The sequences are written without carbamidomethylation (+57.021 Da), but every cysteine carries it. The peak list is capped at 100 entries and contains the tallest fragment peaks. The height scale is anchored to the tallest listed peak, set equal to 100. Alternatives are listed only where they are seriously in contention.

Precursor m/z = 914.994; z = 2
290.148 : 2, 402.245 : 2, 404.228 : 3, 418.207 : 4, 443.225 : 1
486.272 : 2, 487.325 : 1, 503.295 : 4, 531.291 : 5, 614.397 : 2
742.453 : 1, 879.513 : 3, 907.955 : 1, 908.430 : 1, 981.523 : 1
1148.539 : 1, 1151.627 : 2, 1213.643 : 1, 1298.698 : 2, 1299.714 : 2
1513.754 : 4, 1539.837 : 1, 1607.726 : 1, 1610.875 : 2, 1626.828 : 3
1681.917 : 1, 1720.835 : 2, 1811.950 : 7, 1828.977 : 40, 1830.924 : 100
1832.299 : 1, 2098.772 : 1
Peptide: FAAQIFGLNNHLVWAK 90%
Matched intensity: 34% | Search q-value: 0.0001 | Source protein: Bifunctional phosphoribosylaminoimidazole carboxylase/phosphoribosylaminoimidazole succinocarboxamide synthetase (Paics, Q9DCL9) | Protein positions: 386-401 | Observed mass: 1827.973 Da | Termini: one end was not made by the enzyme
Assigned peaks: 290.148 = b3+; 404.228 = y3+; 418.207 = b4+; 486.272 = y4-NH3+; 503.295 = y4+; 531.291 = b5+; 981.523 = y8+; 1151.627 = y10+; 1298.698 = y11+; 1539.837 = y13+; 1610.875 = y14+; 1681.917 = y15+; 1828.977 = precursor+

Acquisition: Species sampled: Mus musculus. Recorded for this sample: treatment: proximity-dependent biotinylation of Lima1 interactors; extract: anti-biotin antibody enrichment of biotinylated peptides. Cleavage enzyme: trypsin. MS instrument: timsTOF Pro. Where isotope peaks gave a fragment's charge, it was converted to its singly charged m/z.